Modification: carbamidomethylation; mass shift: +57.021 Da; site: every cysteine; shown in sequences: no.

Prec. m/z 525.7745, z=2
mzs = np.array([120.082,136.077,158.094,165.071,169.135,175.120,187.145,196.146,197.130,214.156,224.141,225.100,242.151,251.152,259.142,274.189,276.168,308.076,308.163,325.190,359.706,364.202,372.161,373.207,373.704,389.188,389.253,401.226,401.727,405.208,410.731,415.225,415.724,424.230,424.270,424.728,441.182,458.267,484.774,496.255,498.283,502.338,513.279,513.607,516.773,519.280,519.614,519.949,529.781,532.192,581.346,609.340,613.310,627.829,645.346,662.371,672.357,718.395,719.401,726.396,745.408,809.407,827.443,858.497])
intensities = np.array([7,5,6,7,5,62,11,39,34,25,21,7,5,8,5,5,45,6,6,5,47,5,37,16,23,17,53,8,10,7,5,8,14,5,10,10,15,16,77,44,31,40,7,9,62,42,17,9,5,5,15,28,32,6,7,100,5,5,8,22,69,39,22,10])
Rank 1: QLM[Oxidation]CLLTR
Certainty: 99%
Could also be: none found
Chemical formula: C43H79N13O13S2
Monoisotopic mass: 1049.5362 Da
Error: -1.6 ppm
Share of listed intensity explained: 48%
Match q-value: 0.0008
Fragment ions:
- y1-NH3, 158.094
- y1, 175.120
- a2, 214.156
- b2-H2O, 224.141
- b2, 242.151
- y2-NH3, 259.142
- y2, 276.168
- int(M[Oxidation]C), 308.076
- b3-CH4SO, 325.190
- b3-NH3, 372.161
- y6-CH4SO^2+, 373.207
- b3, 389.188
- y3, 389.253
- y6^2+, 405.208
- y4, 502.338
- precursor-H2O^2+, 516.773
- b4-NH3, 532.192
- y5-NH3, 645.346
- y5, 662.371
- y6-CH4SO, 745.408
- y6, 809.407
- y7-CH4SO, 858.497

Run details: The sample was digested using trypsin. Fragmentation: HCD; instrument: Orbitrap Exploris 480.